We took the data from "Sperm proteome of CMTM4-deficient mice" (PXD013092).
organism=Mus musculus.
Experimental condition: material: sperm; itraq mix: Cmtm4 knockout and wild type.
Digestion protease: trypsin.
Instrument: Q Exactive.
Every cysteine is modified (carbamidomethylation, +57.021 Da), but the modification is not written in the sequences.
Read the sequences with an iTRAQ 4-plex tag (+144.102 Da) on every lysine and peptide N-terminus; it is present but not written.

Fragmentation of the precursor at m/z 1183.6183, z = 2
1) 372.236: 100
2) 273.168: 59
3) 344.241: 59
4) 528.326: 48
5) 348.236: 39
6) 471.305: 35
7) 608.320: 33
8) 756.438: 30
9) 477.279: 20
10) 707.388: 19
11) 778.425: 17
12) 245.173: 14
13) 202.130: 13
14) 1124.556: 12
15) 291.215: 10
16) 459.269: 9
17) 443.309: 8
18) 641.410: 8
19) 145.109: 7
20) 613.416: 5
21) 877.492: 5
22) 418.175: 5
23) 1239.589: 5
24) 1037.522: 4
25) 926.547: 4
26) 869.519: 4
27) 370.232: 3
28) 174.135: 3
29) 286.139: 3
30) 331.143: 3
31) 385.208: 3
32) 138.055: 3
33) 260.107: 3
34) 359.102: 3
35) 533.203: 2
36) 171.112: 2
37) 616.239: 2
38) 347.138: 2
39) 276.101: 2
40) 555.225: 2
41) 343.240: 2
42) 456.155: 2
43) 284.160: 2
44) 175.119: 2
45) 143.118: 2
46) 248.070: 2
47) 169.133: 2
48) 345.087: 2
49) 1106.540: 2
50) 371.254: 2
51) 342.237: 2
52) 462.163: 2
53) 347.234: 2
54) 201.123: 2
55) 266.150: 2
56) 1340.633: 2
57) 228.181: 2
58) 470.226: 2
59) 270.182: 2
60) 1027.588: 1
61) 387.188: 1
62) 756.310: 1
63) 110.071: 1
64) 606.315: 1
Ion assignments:
291.22: y1 +K
348.24: y2 +G
477.28: y3 +E
608.32: y4 +M
707.39: y5 +V
778.43: y6 +A
877.49: y7 +V
1037.52: y8 +C
1124.56: y9 +S
202.13: b1 +G
273.17: b2 +A
372.24: b3 +V
471.31: b4 +V
528.33: b5 +G
641.41: b6 +I
756.44: b7 +D
869.52: b8 +L
926.55: b9 +G
1027.59: b10 +T
459.27: y3-H2O
1106.54: y9-H2O
174.14: a1
245.17: a2
344.24: a3
443.31: a4
613.42: a6
143.12: int(AV-CO)
171.11: int(AV)
248.07: int(SC)
260.11: int(CV)
270.18: int(AVV)
286.14: int(GID)
331.14: int(CVA)
347.14: int(SCV)
385.21: int(VGID)
387.19: int(DLGT)
418.18: int(SCVA)
145.11: cleaved tag
Candidate peptides:
1) GAVVGIDLGTTNSCVAVMEGK | confident, 99%
Modified residues: only the fixed ones
Elemental formula: C94[13C]6H172N26[15N]2O33S2
Monoisotopic mass: 2365.2225 Da
Error: -0.2 ppm
Cleavages seen: 19 of 20
Species: Mus musculus